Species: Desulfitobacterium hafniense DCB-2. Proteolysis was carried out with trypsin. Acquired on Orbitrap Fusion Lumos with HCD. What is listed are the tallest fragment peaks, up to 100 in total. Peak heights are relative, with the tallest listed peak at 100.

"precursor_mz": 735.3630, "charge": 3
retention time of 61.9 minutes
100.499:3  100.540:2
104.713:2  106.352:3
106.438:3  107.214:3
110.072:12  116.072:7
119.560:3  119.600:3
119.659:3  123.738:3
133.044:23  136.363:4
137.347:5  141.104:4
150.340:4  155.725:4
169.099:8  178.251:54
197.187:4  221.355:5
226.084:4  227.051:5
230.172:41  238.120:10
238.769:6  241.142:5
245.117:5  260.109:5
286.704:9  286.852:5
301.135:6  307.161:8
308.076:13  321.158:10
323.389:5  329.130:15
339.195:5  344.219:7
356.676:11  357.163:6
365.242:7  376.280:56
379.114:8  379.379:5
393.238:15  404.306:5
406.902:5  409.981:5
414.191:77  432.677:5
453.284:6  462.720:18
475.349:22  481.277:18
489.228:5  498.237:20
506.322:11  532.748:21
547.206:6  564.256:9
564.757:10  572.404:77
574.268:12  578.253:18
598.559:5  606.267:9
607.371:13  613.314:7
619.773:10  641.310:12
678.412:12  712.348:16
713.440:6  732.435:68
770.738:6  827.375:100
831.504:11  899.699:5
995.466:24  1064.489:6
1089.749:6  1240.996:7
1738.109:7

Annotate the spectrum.
376.280 → y1
475.349 → y2
572.404 → y3
286.704 → y3^2+
732.435 → y4
831.504 → y5
344.219 → b1
481.277 → b2
241.142 → b2^2+
641.310 → b3
321.158 → b3^2+
712.348 → b4
356.676 → b4^2+
827.375 → b5
414.191 → b5^2+
462.720 → b6^2+
995.466 → b7
498.237 → b7^2+
578.253 → b8^2+
489.228 → b7-18^2+
453.284 → a2
613.314 → a3
141.104 → PA-28 internal
169.099 → PA internal
260.109 → VC[+57.0215] internal
308.076 → C[+57.0215]M[+15.9949] internal
329.130 → PAC[+57.0215] internal
357.163 → VC[+57.0215]P internal
379.114 → AC[+57.0215]M[+15.9949] internal
547.206 → PAC[+57.0215]M[+15.9949]A internal
110.072 → immonium H
133.044 → immonium C(cam)
230.172 → whole tag

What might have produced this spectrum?
[+229.1629]-NHC[+57.0215]ADPAC[+57.0215]M[+15.9949]AVC[+57.0215]PVK[+229.1629]
Probability correct: 0.99
Runners-up: none

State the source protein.
4Fe-4S ferredoxin iron-sulfur binding domain protein (Dhaf_3360, B8G2M8), residues 102 to 116.

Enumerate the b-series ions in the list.
b1, b2, b3, b4, b5, b6, b7 and b8.

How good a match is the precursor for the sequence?
The m/z calculates to 735.3543, so the error is +11.8 ppm.